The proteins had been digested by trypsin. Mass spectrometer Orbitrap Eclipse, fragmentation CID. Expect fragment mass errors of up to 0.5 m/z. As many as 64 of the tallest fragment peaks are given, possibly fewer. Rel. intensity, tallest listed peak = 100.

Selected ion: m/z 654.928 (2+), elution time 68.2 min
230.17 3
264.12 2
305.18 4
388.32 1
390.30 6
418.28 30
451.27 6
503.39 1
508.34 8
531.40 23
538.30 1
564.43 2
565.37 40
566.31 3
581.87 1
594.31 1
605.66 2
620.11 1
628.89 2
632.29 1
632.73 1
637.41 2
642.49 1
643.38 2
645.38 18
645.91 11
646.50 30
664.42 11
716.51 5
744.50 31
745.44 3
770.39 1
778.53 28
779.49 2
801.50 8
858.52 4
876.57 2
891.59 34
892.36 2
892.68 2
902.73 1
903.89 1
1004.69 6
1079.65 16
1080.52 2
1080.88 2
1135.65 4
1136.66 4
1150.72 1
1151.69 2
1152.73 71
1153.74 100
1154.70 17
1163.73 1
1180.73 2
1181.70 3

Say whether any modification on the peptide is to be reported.
Yes, this peptide has a TMTpro tag on the N-terminus and a TMTpro tag on K7.

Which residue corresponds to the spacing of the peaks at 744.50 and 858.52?
Observed 114.02, residue mass 114.04, matched to asparagine (N).

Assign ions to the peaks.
{"451.27": "y1", "565.37": "y2", "664.42": "y3", "891.59": "y6", "418.28": "b1", "645.38": "b4", "744.50": "b5", "858.52": "b6", "390.30": "a1", "716.51": "a5", "645.91": "precursor-H2O++", "566.31": "y2 isotope", "745.44": "b5 isotope"}

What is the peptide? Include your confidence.
[+304.2071]-LGGLVNK[+304.2071], 0.90

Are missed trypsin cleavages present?
Missed cleavages: none.

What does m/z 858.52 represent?
The m/z 858.52 peak is b6, meaning the first 6 residues (LGGLVN), charge 1+.